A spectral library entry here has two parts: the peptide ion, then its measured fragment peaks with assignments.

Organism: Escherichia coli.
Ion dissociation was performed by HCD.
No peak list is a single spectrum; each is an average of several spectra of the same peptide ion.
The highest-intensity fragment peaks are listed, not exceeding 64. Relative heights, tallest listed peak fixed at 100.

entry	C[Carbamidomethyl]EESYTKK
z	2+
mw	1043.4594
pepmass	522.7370
| 质荷比 | 相对强度 | 归属 |
| --- | --- | --- |
| 102.0556 | 9 | imm(E) |
| 110.0721 | 10 |  |
| 115.4076 | 5 |  |
| 116.6270 | 6 |  |
| 118.3851 | 6 |  |
| 118.6676 | 5 |  |
| 129.1028 | 54 | y1-H2O |
| 130.0867 | 15 | y1-NH3 |
| 133.0435 | 23 | a1 |
| 136.0764 | 17 | imm(Y) |
| 147.0644 | 6 |  |
| 147.1133 | 30 | y1 |
| 167.0560 | 14 |  |
| 171.0766 | 6 |  |
| 175.1197 | 12 |  |
| 181.6102 | 5 |  |
| 199.0541 | 13 |  |
| 199.0721 | 13 |  |
| 216.1799 | 10 |  |
| 216.1906 | 100 |  |
| 223.0648 | 7 |  |
| 225.0987 | 18 |  |
| 230.1511 | 8 |  |
| 240.1357 | 10 |  |
| 241.5977 | 6 |  |
| 244.1664 | 17 |  |
| 245.1694 | 17 |  |
| 262.0866 | 31 | a2 |
| 262.1520 | 35 |  |
| 269.1297 | 11 |  |
| 271.3002 | 6 |  |
| 275.2090 | 13 | y2 |
| 282.8872 | 6 |  |
| 290.0820 | 16 | b2 |
| 296.1357 | 13 |  |
| 299.0623 | 16 |  |
| 300.0635 | 21 |  |
| 301.0606 | 24 |  |
| 302.0614 | 26 |  |
| 302.7965 | 12 |  |
| 302.8134 | 6 |  |
| 314.1959 | 5 |  |
| 346.9757 | 7 |  |
| 347.9744 | 8 |  |
| 361.0291 | 7 |  |
| 376.2558 | 14 | y3 |
| 394.1391 | 6 |  |
| 398.6558 | 6 |  |
| 418.0364 | 7 |  |
| 419.1242 | 7 | b3 |
| 463.1826 | 6 |  |
| 495.9353 | 8 |  |
| 506.2262 | 6 |  |
| 514.2555 | 10 |  |
| 539.3223 | 8 | y4 |
| 620.2653 | 9 |  |
| 626.3536 | 13 | y5 |
| 737.3853 | 8 | y6-H2O |
| 755.3945 | 28 | y6 |
| 820.3991 | 6 |  |
| 884.4379 | 11 | y7 |
Estimated confidence: 99%